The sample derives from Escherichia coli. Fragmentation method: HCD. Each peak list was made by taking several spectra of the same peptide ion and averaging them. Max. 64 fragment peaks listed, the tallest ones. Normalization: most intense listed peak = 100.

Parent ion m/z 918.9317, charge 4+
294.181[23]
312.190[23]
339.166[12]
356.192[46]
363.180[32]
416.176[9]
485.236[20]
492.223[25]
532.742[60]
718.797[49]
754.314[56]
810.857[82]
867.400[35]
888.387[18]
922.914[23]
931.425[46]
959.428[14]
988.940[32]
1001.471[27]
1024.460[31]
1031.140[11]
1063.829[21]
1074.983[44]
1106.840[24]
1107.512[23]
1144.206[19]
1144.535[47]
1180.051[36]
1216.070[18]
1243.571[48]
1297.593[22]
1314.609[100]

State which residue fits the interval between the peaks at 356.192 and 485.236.
Gap: 129.044 | Match: glutamate (E) | Residue mass: 129.043

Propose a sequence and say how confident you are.
1. NQLEVMREQDAPITADQLLAPC[Carbamidomethyl]DGERTEEGMR, very strong

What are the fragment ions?
294.181 PIT-18 internal, 312.190 PIT internal, 339.166 b3-17, 356.192 b3, 363.180 y3, 416.176 TADQ internal, 485.236 b4, 492.223 y4, 532.742 y9^2, 718.797 y12^2, 754.314 y13^2, 810.857 y14^2, 867.400 y15^2, 922.914 y16-17^2, 931.425 y16^2, 988.940 y17^2, 1024.460 y18^2, 1074.983 y19^2, 1144.206 y30^3, 1144.535 y30^3 13C, 1180.051 y21^2, 1243.571 b10, 1297.593 b11-17, 1314.609 b11